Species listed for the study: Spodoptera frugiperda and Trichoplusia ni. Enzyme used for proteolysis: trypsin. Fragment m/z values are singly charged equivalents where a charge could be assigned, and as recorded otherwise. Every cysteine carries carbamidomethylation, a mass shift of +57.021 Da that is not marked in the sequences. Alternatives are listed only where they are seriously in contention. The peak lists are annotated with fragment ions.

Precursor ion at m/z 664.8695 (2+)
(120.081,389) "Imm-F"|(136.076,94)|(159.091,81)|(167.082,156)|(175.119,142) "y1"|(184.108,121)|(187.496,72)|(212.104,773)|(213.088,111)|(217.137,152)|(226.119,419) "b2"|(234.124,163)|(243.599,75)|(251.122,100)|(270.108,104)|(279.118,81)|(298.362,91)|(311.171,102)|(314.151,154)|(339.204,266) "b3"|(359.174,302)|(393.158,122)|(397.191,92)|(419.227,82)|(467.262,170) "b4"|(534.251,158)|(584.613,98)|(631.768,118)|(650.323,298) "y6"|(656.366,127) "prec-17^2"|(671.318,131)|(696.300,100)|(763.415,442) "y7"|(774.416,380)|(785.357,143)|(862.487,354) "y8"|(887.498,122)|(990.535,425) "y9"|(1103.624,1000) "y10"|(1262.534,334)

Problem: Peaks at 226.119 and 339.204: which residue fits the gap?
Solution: Delta = 113.085; match: leucine or isoleucine (L/I) (residue mass 113.084).

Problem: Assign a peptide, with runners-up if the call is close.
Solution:
#1 PQLQVLGVGFDR (prob. 0.99)

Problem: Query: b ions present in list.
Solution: b2, b3 and b4.